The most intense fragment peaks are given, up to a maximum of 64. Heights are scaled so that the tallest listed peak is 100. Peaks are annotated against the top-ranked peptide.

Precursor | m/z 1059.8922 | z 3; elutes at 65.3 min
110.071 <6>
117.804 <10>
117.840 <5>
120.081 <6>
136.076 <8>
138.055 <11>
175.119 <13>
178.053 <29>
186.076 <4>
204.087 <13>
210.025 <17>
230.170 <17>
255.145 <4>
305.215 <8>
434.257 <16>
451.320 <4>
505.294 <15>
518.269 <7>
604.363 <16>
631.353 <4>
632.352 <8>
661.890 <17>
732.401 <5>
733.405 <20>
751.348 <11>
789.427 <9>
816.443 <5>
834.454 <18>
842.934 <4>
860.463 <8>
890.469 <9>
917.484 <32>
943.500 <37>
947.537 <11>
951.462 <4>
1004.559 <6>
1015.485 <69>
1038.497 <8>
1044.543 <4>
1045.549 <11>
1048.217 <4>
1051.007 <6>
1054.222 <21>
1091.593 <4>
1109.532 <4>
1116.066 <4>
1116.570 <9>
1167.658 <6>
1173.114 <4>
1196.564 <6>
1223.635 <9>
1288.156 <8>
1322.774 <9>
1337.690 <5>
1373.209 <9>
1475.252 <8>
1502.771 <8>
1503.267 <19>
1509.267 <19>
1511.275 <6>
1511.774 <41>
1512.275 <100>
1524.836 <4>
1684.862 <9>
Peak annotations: 175.119 = y1, 305.215 = cleaved tag, 434.257 = b1, 505.294 = b2, 518.269 = y4, 604.363 = b3, 631.353 = y5, 661.890 = y9²⁺, 732.401 = y6, 733.405 = b4, 789.427 = y7, 816.443 = b5-H2O, 834.454 = b5, 842.934 = y12²⁺, 890.469 = y8, 947.537 = b6, 1004.559 = b7, 1054.222 = p-NH3³⁺, 1091.593 = b8, 1116.066 = y18²⁺, 1116.570 = y18²⁺ M+1, 1223.635 = b18²⁺, 1322.774 = y9, 1524.836 = y11, 1684.862 = y12
Interpretation: [TMTpro]-EAVETLGSTSTIC[Carbamidomethyl]SDK[TMTpro]TGTLTQNR (almost certain, 99%)
Modified residues: a TMTpro tag on the N-terminus, carbamidomethylation on C13 and a TMTpro tag on K16; Chemical formula: C119[13C]14H227N33[15N]4O49S; Monoisotopic mass: 3176.6480 Da; Error: +2.1 ppm; Matched intensity: 30%; Neutral mass: 3176.655 Da; Termini: one end was not made by the enzyme; Order taken from the database: T9-I12, S14-D15, T21-N23

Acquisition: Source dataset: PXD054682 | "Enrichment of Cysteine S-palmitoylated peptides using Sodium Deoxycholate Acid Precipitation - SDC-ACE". Species listed for the study: Acyrthosiphon pisum and Mus musculus. Sample conditions: material: tissue membrane protein fraction (pooled TMT mix of six tissues); tmt channels: kidney, heart, brain, liver, brown adipose tissue, white adipose tissue (2 replicates each), tissue mixture; extract: SDC-ACE enriched de-palmitoylated peptides; method: TMTpro labelling, high pH RP fractionation, Orbitrap Exploris 480, HCD; fraction: high pH fraction 05. Peptides were produced with trypsin as the protease. Spectra were acquired by HCD fragmentation.